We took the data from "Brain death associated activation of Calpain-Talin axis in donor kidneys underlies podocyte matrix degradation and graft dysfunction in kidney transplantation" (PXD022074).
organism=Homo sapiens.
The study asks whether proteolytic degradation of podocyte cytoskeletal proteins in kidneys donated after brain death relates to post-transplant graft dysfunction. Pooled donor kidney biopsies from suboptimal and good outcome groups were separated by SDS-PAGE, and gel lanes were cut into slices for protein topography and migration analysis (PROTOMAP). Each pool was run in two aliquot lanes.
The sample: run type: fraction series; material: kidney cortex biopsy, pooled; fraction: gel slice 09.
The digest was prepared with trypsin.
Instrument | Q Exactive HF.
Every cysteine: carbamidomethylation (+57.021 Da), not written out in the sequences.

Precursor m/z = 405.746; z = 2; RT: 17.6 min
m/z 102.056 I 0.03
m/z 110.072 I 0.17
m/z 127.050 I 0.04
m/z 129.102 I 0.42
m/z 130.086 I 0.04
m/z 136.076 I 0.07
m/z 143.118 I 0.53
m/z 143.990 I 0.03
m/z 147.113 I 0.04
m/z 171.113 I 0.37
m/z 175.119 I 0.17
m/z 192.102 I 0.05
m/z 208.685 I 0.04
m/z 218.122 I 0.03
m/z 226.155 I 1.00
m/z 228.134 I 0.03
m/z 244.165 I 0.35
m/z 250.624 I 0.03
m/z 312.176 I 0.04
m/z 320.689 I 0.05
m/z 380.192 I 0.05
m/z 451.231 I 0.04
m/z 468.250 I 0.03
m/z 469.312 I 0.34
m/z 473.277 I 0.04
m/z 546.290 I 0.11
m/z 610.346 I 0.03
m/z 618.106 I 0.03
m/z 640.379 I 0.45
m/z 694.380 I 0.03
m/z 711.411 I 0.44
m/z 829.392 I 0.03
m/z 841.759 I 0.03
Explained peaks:
- y(1)-18, 129.102
- y(1)-17, 130.086
- a(2), 143.118
- y(1), 147.113
- b(2), 171.113
- y(2)-18, 226.155
- b(3), 228.134
- y(2), 244.165
- y(6)-17^2, 312.176
- y(6)^2, 320.689
- y(4), 469.312
- y(6), 640.379
- y(7)-17, 694.380
- y(7), 711.411
Best match: VAGNPKPK 99%
PTMs: none | Molecular formula: C36H63N11O10 | Matched intensity: 80% | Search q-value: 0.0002 | Taxon: Homo sapiens | Precursor neutral mass: 809.477 Da